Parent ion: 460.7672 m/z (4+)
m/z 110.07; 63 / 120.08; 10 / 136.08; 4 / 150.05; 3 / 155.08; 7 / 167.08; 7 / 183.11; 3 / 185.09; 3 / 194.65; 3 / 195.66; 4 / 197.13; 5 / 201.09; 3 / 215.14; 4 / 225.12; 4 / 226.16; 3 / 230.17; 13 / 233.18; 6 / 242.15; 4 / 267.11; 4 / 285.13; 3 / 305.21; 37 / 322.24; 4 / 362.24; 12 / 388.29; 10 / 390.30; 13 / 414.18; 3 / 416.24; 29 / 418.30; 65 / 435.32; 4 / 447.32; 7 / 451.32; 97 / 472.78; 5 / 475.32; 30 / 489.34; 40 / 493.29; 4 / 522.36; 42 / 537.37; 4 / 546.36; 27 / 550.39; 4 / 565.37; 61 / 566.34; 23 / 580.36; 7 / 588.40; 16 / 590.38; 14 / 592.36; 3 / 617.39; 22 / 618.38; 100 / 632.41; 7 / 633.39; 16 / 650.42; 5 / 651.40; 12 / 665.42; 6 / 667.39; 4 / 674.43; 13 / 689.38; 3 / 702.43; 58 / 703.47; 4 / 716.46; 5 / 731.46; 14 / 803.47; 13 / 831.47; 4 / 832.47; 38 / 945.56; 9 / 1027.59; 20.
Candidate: (tmtpro)-IFHELTQTDK(tmtpro) (prob. 0.99)
Formula: C71[13C]14H136N16[15N]4O24 | Monoisotopic mass: 1839.0387 Da | Share of listed intensity explained: 51% | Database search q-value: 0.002 | Neutral mass: 1839.040 Da | Residues whose order the peaks leave open: T6-Q7
Annotated peaks: y(1) = 451.32, y(1)++ = 226.16, y(2) = 566.34, y(3) = 667.39, b(1) = 418.30, b(2) = 565.37, b(3) = 702.43, b(4) = 831.47, b(4)++ = 416.24, b(5)++ = 472.78, b(6)-H2O = 1027.59, a(1) = 390.30, a(2) = 537.37, a(3) = 674.43, a(4) = 803.47, internal LT-H2O = 197.13, internal LT = 215.14, internal HE = 267.11, internal FH = 285.13, internal FHE = 414.18, imm(H) = 110.07, imm(F) = 120.08, cleaved tag = 305.21

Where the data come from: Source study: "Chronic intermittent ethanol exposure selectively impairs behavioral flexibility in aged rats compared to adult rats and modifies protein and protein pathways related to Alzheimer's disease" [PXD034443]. The sample was obtained from Rattus norvegicus. Digested with trypsin. The peptides were measured on Q Exactive HF.